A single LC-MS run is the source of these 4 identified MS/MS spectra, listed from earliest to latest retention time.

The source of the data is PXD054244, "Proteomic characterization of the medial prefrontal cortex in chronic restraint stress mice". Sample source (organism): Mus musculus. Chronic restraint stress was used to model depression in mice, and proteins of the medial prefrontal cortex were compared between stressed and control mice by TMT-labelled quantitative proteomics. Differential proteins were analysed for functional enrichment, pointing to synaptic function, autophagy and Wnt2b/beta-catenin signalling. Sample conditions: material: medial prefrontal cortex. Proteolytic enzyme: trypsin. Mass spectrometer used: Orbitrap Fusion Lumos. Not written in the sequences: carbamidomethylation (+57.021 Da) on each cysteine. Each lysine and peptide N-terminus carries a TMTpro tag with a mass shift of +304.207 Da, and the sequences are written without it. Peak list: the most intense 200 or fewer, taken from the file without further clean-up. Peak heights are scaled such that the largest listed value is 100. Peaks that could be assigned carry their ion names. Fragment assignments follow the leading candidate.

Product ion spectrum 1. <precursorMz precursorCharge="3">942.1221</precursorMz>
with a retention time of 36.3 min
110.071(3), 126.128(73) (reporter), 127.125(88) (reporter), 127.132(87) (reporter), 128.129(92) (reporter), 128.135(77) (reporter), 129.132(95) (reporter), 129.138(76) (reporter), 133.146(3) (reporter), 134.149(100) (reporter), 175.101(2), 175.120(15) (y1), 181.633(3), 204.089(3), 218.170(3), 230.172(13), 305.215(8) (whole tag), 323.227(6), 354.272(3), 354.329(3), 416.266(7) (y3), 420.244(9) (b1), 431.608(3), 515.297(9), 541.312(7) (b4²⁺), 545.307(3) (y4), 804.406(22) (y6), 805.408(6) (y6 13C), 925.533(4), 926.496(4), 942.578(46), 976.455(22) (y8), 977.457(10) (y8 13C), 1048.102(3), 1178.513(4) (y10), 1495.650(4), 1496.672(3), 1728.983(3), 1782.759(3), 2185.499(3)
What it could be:
* DNKDTFGEMSDGDMQEQLR | fairly high, 90%
Formula: C104[13C]14H188N28[15N]4O43S2
Theoretical neutral mass: 2823.3301 Da
Mass error: +5.1 ppm
Share of listed intensity explained: 86%
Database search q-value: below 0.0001
Species: Mus musculus

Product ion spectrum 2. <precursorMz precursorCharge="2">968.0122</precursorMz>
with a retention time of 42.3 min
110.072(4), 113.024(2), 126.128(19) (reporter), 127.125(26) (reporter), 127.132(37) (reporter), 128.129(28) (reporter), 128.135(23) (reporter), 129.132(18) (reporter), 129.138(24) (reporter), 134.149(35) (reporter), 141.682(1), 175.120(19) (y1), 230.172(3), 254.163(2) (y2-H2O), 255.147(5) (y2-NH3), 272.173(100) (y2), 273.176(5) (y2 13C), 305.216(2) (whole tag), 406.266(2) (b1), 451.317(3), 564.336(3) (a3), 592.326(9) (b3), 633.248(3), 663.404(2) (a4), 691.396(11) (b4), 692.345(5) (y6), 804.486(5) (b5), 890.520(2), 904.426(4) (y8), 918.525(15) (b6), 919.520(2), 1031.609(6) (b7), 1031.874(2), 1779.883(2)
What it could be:
* TGEVLNIPDAYADPR | high, 99%
Formula: C79[13C]7H136N20[15N]2O28
Theoretical neutral mass: 1934.0070 Da
Mass error: +1.5 ppm
Share of listed intensity explained: 95%
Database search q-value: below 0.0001

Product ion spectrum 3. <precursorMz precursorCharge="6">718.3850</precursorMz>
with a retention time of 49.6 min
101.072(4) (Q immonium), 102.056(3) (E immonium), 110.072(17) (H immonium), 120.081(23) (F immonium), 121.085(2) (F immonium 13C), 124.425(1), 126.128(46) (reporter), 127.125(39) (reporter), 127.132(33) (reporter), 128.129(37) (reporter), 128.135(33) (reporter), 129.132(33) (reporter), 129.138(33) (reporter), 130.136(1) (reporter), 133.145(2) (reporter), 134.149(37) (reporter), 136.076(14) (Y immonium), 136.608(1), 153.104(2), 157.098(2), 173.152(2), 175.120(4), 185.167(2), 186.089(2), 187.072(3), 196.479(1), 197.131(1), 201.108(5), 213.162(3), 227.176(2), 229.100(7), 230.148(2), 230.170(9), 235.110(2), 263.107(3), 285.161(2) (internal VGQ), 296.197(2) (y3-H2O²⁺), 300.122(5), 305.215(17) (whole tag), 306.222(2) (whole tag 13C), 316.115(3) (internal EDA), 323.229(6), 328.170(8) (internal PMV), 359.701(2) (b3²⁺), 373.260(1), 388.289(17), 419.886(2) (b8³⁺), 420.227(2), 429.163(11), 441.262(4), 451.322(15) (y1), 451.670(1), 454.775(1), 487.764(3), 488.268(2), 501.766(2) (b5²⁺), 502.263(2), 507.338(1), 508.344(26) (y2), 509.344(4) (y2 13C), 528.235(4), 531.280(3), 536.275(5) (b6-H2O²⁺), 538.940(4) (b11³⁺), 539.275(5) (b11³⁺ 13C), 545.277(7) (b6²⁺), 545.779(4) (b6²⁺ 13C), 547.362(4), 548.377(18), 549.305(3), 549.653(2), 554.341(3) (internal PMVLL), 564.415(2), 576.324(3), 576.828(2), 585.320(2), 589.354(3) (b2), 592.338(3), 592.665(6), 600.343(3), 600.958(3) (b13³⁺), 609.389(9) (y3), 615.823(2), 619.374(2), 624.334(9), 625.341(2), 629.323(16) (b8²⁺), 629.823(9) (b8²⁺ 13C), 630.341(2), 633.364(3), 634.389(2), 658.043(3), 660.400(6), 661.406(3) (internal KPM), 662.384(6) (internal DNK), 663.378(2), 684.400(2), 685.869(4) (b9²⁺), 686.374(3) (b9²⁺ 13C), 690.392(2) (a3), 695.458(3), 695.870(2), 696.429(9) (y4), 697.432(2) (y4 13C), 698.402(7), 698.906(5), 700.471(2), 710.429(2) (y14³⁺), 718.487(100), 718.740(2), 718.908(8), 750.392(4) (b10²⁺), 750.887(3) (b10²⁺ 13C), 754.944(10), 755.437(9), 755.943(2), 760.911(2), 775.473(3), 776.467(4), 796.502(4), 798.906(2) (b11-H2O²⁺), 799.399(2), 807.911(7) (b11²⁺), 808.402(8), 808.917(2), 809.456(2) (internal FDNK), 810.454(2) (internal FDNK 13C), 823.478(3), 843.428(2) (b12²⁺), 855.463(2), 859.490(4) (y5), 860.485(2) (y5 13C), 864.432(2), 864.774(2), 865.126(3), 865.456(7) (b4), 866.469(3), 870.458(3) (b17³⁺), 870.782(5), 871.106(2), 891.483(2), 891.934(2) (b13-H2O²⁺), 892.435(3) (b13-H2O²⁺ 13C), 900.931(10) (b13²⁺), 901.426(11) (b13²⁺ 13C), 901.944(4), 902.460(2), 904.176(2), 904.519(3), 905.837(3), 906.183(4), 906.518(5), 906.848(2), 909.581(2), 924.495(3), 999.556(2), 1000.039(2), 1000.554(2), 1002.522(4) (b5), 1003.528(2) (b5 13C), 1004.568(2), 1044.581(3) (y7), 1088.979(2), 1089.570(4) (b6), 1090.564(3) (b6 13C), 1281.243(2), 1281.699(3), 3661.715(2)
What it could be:
* FHEFHSPALEDADFDNKPMVLLVGQYSTGK | high, 99%
Formula: C178[13C]21H301N41[15N]6O56S
Theoretical neutral mass: 4304.2398 Da
Mass error: +6.2 ppm
Share of listed intensity explained: 58%
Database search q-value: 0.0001

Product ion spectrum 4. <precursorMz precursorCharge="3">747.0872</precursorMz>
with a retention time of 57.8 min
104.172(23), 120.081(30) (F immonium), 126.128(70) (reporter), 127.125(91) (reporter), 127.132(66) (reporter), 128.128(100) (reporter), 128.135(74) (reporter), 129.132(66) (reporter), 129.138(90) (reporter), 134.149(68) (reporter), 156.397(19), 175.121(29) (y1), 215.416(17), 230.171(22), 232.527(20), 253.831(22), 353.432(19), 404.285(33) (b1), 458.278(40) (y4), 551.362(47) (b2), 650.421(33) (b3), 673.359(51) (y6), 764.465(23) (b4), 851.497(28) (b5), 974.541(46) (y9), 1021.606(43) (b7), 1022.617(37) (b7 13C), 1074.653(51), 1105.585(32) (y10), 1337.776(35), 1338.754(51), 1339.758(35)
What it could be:
* VFVNSLGLMSTLSQPVSR | high, 99%
Formula: C93[13C]7H168N24[15N]2O29S
Theoretical neutral mass: 2238.2367 Da
Mass error: +1.4 ppm
Share of listed intensity explained: 78%
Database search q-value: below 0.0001
Species: Mus musculus